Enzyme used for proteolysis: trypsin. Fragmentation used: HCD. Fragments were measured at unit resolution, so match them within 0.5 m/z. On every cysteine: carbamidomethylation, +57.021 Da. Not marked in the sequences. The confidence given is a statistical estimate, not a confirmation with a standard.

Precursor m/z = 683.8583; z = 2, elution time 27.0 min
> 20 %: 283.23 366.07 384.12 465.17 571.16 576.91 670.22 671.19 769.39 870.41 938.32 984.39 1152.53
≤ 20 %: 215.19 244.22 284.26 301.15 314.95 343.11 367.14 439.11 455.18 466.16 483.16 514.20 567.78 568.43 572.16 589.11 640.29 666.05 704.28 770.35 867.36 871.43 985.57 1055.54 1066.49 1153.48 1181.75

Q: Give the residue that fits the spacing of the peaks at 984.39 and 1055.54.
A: The difference is 71.15, which corresponds to alanine (A), residue mass 71.04.

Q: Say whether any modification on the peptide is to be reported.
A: None.

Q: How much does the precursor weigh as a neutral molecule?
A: Neutral mass = 2 × (m/z − 1.00728) = 1365.702 Da.

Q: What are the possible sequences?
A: DVPANTVVGGNPAR
P(correct): 99%

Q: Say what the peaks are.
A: 343.11 (y3); 366.07 (b4-NH3); 439.11 (y4-H2O); 514.20 (y5); 567.78 (y12-H2O++); 571.16 (y6); 572.16 (y6 M+1); 576.91 (y12++); 670.22 (y7); 671.19 (y7 M+1); 769.39 (y8); 770.35 (y8 M+1); 870.41 (y9); 871.43 (y9 M+1); 984.39 (y10); 985.57 (y10 M+1); 1055.54 (y11); 1152.53 (y12); 1153.48 (y12 M+1)

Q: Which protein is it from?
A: Probable maltose O-acetyltransferase (maa, P37515), residues 166 to 179.

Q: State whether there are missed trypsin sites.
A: No site was missed.

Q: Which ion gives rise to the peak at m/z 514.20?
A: For m/z 514.20, the assignment is y5: the last 5 residues (GNPAR), charge 1+.

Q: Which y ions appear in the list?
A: y3, y5, y6, y7, y8, y9, y10, y11 and y12.